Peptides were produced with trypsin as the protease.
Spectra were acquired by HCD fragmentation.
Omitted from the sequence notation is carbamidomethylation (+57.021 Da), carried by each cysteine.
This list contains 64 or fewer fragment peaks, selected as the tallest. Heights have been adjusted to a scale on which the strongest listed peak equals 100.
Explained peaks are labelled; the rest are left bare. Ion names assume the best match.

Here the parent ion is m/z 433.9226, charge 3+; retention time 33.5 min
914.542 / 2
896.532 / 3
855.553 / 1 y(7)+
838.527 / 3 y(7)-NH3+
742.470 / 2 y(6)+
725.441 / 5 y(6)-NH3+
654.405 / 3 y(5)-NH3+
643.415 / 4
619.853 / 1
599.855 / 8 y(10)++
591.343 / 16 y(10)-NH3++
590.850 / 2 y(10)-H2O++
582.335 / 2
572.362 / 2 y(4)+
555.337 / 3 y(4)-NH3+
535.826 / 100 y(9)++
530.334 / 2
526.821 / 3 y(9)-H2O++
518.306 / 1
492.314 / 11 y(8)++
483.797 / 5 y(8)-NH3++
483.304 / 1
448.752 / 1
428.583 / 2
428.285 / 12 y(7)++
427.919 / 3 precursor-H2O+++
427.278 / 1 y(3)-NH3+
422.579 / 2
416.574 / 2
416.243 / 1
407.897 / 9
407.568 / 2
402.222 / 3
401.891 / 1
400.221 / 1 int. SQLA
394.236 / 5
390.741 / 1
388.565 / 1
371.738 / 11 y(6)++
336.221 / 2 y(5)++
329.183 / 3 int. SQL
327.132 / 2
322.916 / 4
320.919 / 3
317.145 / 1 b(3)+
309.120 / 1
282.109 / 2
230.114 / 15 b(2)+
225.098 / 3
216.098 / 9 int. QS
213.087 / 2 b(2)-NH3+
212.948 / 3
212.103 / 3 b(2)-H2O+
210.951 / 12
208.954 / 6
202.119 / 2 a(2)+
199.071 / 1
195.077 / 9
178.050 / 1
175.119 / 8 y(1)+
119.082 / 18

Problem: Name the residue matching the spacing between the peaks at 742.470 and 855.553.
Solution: Measured gap 113.083 versus residue mass 113.084: a match to leucine or isoleucine (L/I).

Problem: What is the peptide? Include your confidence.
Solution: TQSQLAVQIRR
Probability: 0.99

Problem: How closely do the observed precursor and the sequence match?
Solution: The calculated m/z equals 433.9212; accordingly, the error equals +3.1 ppm.